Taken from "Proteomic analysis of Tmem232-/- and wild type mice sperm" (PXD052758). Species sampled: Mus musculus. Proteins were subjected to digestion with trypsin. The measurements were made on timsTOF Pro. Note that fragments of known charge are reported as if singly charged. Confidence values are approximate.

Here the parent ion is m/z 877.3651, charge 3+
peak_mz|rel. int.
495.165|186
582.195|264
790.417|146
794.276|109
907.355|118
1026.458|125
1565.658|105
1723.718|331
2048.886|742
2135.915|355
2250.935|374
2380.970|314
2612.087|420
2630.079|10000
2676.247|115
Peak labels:
* 1565.658 = b13
* 2048.886 = b17
* 2630.079 = prec
Proposed peptide: KSWVEETC[Carbamidomethyl]ESIDTPEC[Carbamidomethyl]PAEFES
ID confidence: doubtful, 35%
Other possibilities: another sequence or form, leaning, 65%